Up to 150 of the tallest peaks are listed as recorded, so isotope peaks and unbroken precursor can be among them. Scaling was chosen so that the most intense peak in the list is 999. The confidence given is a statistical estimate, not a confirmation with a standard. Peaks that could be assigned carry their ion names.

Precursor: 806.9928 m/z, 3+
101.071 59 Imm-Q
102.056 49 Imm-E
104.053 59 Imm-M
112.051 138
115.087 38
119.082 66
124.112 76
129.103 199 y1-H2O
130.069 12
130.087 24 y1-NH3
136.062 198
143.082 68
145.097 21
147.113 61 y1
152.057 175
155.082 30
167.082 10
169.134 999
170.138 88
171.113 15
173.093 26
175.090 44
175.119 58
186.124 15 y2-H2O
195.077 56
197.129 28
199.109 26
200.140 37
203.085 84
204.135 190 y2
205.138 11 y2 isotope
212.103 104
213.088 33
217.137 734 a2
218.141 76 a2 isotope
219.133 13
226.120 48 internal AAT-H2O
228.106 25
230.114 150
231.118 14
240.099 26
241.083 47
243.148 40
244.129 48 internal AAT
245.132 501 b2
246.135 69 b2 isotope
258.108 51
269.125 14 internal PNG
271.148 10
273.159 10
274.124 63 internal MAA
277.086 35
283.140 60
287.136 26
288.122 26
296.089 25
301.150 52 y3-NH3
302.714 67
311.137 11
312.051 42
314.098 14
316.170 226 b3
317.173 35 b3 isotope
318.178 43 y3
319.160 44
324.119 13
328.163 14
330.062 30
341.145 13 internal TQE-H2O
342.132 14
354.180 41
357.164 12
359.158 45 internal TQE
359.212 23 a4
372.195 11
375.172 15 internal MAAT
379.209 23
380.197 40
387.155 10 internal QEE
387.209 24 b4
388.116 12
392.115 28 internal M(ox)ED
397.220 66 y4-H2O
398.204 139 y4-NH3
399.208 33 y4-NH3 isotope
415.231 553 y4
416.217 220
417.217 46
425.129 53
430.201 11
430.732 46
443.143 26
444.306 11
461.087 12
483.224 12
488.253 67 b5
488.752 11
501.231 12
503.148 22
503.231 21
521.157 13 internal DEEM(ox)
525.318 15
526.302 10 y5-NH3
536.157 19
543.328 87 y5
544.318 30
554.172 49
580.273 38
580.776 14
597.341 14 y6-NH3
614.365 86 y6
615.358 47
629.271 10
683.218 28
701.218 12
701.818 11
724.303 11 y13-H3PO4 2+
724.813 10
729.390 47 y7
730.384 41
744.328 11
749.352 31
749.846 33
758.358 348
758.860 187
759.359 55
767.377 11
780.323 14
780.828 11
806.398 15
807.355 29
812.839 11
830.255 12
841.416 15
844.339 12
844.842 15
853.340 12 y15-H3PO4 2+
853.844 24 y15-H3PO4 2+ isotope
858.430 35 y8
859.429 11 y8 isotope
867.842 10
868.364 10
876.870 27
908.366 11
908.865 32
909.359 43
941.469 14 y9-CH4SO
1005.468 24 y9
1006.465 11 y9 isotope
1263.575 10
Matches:
1. LMAATQEES(ph)DEEM(ox)EDAKPNGK - 0.95
2. LMAAT(ph)QEESDEEM(ox)EDAKPNGK - 0.05
Mods: phosphorylation on S9 and oxidation on M13
Calculated monoisotopic mass: 2417.9604 Da
Mass error: -1.6 ppm
Intensity explained: 44%
Bonds covered: 13 of 20
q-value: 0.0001
Species: Neurospora crassa
Precursor neutral mass: 2417.957 Da

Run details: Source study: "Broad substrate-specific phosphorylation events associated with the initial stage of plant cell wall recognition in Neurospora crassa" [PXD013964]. organism=Neurospora crassa. Conditions of this sample: strain: FGSC 2489; genotype: wild type; medium: Vogel's salts, pre-grown on 2% sucrose; treatment: D-glucose; dose: 2 mM; time: 2 minute; extract: IMAC phosphopeptide enrichment. The enzyme used for digestion was trypsin. The instrument was Q Exactive.